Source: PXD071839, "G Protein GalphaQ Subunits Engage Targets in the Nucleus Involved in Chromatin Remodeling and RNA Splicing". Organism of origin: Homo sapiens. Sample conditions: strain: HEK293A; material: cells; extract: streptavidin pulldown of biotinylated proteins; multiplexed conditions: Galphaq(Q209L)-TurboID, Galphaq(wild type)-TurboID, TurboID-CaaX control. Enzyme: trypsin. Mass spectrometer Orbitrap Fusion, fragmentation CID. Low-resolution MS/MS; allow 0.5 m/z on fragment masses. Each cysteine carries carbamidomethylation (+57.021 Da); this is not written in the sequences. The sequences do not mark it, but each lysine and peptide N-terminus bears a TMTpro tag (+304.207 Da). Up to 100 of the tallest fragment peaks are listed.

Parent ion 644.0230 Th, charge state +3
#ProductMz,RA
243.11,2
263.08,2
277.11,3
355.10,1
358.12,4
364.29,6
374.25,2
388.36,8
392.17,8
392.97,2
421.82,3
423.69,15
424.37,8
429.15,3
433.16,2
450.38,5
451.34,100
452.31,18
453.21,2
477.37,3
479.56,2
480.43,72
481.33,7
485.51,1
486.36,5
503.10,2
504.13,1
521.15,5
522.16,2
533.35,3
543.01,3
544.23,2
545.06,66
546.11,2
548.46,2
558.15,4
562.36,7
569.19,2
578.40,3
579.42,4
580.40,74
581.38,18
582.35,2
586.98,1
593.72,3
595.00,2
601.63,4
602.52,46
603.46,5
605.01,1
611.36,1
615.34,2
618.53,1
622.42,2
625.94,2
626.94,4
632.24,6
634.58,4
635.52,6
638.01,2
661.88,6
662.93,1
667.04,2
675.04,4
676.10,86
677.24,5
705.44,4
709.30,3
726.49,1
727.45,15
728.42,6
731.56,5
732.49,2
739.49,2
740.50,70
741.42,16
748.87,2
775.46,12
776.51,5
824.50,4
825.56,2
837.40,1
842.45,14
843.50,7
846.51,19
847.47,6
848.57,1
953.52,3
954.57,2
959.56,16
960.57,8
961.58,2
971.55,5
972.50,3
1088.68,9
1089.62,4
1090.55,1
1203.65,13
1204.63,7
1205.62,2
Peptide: NNLEALEDFEK (confidence 99%)
Modified residues: only the fixed ones | Chemical formula: C73[13C]14H138N16[15N]4O28 | Error: +6.8 ppm | Share of listed intensity explained: 79% | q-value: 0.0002
Ions assigned: y1 at 451.34 | y2 at 580.40 | y3 at 727.45 | y3++ at 364.29 | y4 at 842.45 | y5 at 971.55 | y5++ at 486.36 | y6++ at 543.01 | y7++ at 578.40 | b2 at 533.35 | b4 at 775.46 | b5 at 846.51 | b5++ at 423.69 | b6 at 959.56 | b6++ at 480.43 | b7 at 1088.68 | b7++ at 545.06 | b8 at 1203.65 | b8++ at 602.52 | b9++ at 676.10 | b10++ at 740.50 | y2-H2O at 562.36 | y4-H2O at 824.50 | y5-H2O at 953.52 | y1 isotope at 452.31 | y2 isotope at 581.38 | y3 isotope at 728.42 | b4 isotope at 776.51 | y4-H2O isotope at 825.56 | y4 isotope at 843.50 | b5 isotope at 847.47 | y5-H2O isotope at 954.57 | b6 isotope at 960.57 | y5 isotope at 972.50 | b7 isotope at 1089.62 | b8 isotope at 1204.63